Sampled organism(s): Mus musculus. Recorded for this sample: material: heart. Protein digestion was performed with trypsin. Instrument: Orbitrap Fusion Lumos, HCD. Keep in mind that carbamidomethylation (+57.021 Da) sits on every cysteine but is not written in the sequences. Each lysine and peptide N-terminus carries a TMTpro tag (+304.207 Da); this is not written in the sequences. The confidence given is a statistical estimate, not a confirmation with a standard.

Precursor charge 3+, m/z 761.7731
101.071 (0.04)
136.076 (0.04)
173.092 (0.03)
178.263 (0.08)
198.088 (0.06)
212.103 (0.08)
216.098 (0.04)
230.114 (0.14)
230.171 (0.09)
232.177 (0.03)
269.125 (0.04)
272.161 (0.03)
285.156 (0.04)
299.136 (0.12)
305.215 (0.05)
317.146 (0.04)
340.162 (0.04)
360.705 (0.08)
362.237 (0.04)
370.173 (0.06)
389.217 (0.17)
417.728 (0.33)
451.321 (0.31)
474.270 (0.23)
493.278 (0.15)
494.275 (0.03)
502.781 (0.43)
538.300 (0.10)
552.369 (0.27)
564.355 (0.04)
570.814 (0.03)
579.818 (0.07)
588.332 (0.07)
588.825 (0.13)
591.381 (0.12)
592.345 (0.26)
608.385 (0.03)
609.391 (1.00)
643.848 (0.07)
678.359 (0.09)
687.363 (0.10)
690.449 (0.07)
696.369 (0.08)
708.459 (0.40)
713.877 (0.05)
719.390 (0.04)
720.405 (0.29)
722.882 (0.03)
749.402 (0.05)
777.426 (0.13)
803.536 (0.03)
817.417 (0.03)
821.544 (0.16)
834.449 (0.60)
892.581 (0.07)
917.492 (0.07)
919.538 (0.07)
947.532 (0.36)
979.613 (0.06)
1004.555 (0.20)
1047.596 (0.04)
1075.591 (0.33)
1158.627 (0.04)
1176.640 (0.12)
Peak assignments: y1 +K at 451.321; y2 +T at 552.369; y3 +G at 609.391; y4 +V at 708.459; y5 +L at 821.544; y6 +A at 892.581; y7 +S at 979.613; b1 +G at 362.237; b2 +M at 493.278; b3 +V at 592.345; b4 +Q at 720.405; b5 +G at 777.426; b6 +G at 834.449; b7 +L at 947.532; b8 +G at 1004.555; b9 +A at 1075.591; b10 +T at 1176.640; y3-18 at 591.381; y4-18 at 690.449; y5-18 at 803.536; b6-17 at 817.417; b10-18 at 1158.627; a3 at 564.355; a7 at 919.538; a9 at 1047.596; int(AT) at 173.092; int(QS-18) at 198.088; int(TQ-18) at 212.103; int(QS) at 216.098; int(TQ) at 230.114; int(SAL) at 272.161; int(VQG) at 285.156; int(TQS-18) at 299.136; int(TQS) at 317.146; imm(Q) at 101.071; whole tag at 305.215
Best hit: GMVQGGLGATQSALVGTK - 0.99
Mods: only the fixed ones | Molecular formula: C86[13C]14H173N23[15N]4O30S | Theoretical neutral mass: 2282.2913 Da | Error: +2.7 ppm | Cleavages seen: 17 of 17 | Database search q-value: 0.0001 | Residues whose order the peaks leave open: none